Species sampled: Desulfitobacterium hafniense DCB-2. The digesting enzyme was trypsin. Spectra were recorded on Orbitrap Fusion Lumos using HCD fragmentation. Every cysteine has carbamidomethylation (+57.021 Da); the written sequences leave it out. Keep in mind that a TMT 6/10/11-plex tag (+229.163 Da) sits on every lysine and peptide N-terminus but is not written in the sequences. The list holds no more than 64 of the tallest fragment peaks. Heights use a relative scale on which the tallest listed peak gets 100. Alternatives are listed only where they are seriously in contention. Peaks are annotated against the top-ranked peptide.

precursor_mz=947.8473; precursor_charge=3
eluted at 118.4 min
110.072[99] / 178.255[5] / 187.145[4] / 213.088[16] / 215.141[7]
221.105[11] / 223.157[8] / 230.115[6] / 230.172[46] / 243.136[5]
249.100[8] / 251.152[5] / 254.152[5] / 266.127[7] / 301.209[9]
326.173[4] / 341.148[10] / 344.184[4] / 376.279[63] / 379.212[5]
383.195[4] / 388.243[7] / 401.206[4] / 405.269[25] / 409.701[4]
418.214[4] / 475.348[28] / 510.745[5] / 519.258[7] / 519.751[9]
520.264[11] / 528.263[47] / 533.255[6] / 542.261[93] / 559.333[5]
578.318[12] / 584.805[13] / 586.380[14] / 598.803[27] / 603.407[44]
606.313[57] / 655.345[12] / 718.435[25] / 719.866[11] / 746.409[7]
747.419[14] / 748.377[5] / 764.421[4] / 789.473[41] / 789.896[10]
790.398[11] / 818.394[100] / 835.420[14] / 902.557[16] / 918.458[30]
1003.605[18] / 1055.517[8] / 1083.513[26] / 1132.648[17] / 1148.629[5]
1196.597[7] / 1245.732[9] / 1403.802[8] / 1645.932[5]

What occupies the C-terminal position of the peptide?
Lysine, i.e. K.

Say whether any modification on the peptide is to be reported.
Yes, modified as follows: dioxidation on W3.

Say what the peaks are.
110.072: Imm-H | 187.145: int(TL-CO) | 213.088: int(PD) | 215.141: int(TL) | 223.157: int(HI-CO) | 230.172: whole tag | 243.136: int(LE) | 251.152: int(HI) | 266.127: int(QH) | 301.209: b1 | 326.173: int(TLE-H2O) | 341.148: int(PDQ) | 344.184: int(TLE) | 376.279: y1 | 379.212: int(QHI) | 388.243: b2 | 401.206: int(LEGT) | 475.348: y2 | 533.255: b7-H2O^2 | 542.261: b7^2 | 578.318: a3 | 586.380: y3-NH3 | 598.803: b8^2 | 603.407: y3 | 606.313: b3 | 655.345: b9^2 | 718.435: y4 | 719.866: b10^2 | 748.377: b11^2 | 789.473: y5 | 789.896: b12-H2O^2 | 790.398: a5 | 818.394: b5 | 902.557: y6 | 1003.605: y7 | 1055.517: a7 | 1083.513: b7 | 1132.648: y8 | 1196.597: b8 | 1245.732: y9 | 1403.802: y11 | 1645.932: y13

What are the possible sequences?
{"ASW(diox)PDQHILEGTLETIADQVK": "strong, 90%"}

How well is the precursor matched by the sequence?
Calc. m/z 947.8393, error +8.4 ppm.

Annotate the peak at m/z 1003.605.
Ion: y7. m/z: 1003.605. Corresponds to the last 7 residues (TIADQVK), charge 1+.

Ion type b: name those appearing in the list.
b1, b2, b3, b5, b7, b8, b9, b10 and b11.

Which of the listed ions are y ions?
y1, y2, y3, y4, y5, y6, y7, y8, y9, y11 and y13.